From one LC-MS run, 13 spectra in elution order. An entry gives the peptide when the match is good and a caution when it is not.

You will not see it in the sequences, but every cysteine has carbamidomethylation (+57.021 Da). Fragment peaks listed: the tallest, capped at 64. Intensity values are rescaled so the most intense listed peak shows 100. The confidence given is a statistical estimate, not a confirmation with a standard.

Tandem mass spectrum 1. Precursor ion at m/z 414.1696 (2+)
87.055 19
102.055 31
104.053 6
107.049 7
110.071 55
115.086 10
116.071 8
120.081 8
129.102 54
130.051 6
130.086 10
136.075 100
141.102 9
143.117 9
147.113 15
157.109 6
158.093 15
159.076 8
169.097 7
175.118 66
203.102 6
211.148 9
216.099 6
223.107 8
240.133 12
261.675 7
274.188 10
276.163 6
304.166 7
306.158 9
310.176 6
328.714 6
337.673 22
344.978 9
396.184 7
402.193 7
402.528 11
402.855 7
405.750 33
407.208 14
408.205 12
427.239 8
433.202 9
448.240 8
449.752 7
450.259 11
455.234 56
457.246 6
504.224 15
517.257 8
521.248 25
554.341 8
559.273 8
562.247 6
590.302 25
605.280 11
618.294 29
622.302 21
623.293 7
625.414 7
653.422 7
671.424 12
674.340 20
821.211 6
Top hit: unidentified

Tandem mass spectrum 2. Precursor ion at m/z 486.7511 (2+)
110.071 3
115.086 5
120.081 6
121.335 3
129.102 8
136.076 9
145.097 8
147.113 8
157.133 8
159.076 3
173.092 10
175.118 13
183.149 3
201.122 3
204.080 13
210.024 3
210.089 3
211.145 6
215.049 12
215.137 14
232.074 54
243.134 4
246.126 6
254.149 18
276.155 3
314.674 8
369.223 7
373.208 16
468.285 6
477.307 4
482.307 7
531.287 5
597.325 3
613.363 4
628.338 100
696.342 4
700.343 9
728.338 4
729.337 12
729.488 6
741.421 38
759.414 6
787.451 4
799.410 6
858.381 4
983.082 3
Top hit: no peptide assigned

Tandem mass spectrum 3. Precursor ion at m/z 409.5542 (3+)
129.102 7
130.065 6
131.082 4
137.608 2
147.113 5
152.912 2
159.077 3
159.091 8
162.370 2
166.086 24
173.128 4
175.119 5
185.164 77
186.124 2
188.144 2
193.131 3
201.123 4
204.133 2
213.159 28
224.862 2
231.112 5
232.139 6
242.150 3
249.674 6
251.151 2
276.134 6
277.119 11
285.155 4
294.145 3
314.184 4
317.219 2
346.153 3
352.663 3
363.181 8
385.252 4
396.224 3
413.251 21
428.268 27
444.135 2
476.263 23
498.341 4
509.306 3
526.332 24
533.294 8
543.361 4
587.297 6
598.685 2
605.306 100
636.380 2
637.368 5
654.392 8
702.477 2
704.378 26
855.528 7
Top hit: unidentified

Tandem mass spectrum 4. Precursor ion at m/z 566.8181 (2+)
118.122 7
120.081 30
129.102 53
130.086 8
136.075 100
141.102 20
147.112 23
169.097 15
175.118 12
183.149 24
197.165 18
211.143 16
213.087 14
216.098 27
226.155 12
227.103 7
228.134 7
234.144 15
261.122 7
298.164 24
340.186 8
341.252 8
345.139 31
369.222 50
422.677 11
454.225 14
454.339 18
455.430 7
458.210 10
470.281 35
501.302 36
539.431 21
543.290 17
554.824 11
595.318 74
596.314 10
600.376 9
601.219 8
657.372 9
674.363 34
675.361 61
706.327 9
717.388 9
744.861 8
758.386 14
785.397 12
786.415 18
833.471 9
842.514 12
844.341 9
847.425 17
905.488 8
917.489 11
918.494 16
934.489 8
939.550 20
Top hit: no confident match

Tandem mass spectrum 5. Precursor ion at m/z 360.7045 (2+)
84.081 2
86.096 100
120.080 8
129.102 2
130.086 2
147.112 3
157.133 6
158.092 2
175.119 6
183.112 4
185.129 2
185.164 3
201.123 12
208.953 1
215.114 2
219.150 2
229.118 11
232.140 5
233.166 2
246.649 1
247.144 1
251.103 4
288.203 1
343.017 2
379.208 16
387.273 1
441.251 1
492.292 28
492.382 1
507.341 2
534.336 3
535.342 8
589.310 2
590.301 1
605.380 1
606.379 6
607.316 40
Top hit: no confident match

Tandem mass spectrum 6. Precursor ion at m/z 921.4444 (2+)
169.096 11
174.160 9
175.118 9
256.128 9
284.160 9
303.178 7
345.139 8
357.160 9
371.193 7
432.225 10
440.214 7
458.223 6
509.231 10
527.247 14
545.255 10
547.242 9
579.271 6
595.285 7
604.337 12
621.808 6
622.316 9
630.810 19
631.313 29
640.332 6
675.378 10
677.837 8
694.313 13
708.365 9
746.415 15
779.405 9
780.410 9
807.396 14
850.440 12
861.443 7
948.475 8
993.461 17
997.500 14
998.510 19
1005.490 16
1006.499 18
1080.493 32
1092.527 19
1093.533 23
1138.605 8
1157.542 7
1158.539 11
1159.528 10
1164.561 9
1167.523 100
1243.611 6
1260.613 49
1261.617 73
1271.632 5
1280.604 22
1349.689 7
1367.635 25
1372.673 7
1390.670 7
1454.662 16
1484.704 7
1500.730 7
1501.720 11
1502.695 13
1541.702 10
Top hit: none found
Several fragments fit a peptide of similar m/z: LASGEHIAAFCLTEPASGSDAASIQTR [z=3] - 175.118 = y1, 458.223 = b5, 595.285 = b6, 604.337 = y5, 675.378 = y6, 708.365 = b7, 746.415 = y7, 779.405 = b8, 850.440 = b9, 861.443 = y8, 948.475 = y9, 1005.490 = y10, 1092.527 = y11, 1157.542 = b11, 1260.613 = y13

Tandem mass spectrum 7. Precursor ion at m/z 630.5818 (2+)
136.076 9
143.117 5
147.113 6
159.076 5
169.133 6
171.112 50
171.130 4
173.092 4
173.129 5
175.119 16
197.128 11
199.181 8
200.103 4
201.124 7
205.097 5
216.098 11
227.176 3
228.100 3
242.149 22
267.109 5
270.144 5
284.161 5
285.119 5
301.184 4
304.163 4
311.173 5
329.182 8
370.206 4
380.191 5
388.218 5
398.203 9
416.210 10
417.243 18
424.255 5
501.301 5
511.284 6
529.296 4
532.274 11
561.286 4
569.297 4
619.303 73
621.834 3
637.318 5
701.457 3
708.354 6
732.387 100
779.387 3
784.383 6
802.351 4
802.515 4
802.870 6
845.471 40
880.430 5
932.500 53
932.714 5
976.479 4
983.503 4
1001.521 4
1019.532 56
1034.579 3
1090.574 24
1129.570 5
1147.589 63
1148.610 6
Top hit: not identified
Several fragments fit a peptide of similar m/z: IGASSLLSDIER [z=2] - 171.112 = b2, 175.119 = y1, 242.149 = b3, 304.163 = y2, 329.182 = b4, 417.243 = y3, 529.296 = b6, 532.274 = y4, 619.303 = y5, 732.387 = y6, 845.471 = y7, 932.500 = y8, 1019.532 = y9, 1090.574 = y10, 1147.589 = y11

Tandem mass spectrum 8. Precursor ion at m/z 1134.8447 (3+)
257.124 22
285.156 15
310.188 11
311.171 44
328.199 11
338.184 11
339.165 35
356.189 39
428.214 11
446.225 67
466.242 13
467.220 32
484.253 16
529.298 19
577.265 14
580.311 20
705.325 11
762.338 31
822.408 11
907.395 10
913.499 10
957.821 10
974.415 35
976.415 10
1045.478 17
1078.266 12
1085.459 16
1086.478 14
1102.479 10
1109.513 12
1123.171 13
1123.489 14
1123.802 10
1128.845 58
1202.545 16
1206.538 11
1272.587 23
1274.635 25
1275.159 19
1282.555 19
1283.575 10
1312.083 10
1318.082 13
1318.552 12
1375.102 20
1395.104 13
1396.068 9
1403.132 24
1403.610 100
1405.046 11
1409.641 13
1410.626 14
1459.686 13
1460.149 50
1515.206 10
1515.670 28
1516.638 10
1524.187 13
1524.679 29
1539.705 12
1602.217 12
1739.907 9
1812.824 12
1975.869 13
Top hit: not identified

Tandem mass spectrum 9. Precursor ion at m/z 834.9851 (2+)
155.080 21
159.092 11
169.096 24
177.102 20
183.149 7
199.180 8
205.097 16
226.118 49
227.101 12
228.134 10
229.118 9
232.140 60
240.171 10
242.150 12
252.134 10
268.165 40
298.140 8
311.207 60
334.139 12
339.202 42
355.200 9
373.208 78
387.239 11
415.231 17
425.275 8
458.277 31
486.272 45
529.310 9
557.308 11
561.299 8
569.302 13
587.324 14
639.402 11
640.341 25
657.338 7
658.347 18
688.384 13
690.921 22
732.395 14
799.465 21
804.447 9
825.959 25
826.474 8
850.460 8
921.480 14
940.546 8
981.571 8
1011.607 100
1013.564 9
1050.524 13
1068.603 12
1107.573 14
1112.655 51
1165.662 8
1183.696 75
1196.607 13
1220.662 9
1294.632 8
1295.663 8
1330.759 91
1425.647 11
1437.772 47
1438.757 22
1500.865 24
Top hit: none found

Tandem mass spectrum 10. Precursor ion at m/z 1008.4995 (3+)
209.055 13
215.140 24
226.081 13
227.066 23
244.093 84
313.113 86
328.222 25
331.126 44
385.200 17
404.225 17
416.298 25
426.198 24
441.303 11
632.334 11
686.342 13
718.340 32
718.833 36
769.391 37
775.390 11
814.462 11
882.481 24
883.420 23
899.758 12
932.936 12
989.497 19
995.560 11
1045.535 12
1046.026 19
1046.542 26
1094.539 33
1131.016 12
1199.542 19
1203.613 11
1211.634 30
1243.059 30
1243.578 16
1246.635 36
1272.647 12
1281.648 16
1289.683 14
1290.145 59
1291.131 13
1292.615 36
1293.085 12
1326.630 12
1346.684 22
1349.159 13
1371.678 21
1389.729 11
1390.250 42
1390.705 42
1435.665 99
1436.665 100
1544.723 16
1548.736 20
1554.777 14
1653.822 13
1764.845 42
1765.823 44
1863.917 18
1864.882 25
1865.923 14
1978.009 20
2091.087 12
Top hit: TDFVLDFPKPVMPNMVFIGGINCQQR [possible, 45%]; alternatively other [possible, 55%]
Fragment matches: 1045.535 = y9, 1046.542 = b18++, 1272.647 = y22-NH3++, 1390.705 = b12, 1764.845 = y15, 1863.917 = y16
Another precursor seems to contribute: TLLIVSHDQGFLDDVCTDIIHLDTQR [z=3] - 215.140 = b2, 328.222 = b3, 404.225 = y3, 882.481 = y7, 1371.678 = y11

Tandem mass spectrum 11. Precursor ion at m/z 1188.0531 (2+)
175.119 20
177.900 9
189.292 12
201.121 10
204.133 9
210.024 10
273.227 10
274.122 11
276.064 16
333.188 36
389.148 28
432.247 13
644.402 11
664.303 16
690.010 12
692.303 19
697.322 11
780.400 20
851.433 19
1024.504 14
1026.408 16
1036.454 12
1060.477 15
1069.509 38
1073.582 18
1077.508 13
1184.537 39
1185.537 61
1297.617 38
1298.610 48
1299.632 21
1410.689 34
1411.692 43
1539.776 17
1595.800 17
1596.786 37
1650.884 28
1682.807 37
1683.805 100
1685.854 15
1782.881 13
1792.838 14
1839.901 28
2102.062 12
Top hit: no confident match
Several fragments fit a peptide of similar m/z: LCDFGVSGQLIDSMANSFVGTR [z=2] - 175.119 = y1, 274.122 = b2, 333.188 = y3, 389.148 = b3, 692.303 = b6, 780.400 = y7, 851.433 = y8, 1069.509 = y10, 1077.508 = b10, 1184.537 = y11, 1297.617 = y12, 1682.807 = y16

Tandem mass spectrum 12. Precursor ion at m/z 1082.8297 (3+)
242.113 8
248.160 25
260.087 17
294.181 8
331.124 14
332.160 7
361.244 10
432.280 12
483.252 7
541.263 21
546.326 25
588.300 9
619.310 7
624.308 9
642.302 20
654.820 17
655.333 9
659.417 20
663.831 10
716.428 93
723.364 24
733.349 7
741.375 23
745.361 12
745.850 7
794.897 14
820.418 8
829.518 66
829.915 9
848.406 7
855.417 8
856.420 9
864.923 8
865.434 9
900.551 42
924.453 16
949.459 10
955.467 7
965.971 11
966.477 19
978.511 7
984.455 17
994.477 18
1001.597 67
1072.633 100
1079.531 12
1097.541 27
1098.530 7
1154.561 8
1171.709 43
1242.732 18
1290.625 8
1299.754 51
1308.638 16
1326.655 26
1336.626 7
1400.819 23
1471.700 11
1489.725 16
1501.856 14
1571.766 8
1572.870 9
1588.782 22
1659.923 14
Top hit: no reliable match
Several fragments fit a peptide of similar m/z: SGDAPLTVNELGTAYVSATTGAVATALGLNALTK [z=3] - 248.160 = y2, 260.087 = b3, 331.124 = b4, 361.244 = y3, 432.280 = y4, 541.263 = b6, 546.326 = y5, 716.428 = y7, 741.375 = b8, 829.518 = y8, 855.417 = b9, 900.551 = y9, 1001.597 = y10, 1072.633 = y11, 1097.541 = b11, 1171.709 = y12, 1326.655 = b14, 1400.819 = y15, 1489.725 = b15, 1501.856 = y16, 1588.782 = b16, 1659.923 = y18

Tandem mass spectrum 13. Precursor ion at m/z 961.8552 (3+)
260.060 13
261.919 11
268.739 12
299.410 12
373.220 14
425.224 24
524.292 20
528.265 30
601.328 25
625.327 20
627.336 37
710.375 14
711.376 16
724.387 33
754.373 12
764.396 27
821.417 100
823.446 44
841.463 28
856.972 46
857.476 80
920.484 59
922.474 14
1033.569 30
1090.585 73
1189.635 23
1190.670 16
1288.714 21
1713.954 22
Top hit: no reliable match
Several fragments fit a peptide of similar m/z: EVVEAVTIVETPPMVVVGIVGYVETPR [z=3] - 373.220 = y3, 528.265 = b5, 601.328 = y5, 627.336 = b6, 764.396 = y6, 821.417 = y7, 841.463 = b8, 920.484 = y8, 1033.569 = y9, 1090.585 = y10

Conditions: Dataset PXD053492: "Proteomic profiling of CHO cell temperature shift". This sample is of Cricetulus griseus origin. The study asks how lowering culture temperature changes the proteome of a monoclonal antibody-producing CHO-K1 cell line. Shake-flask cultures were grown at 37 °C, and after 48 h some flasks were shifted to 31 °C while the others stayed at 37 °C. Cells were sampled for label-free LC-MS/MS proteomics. The sample: strain: CHO-K1 (monoclonal antibody producing); material: cells; medium: SFM-II; treatment: temperature shift to 31 °C. Protein cleavage by trypsin. Acquisition details: instrument Orbitrap Eclipse, fragmentation HCD.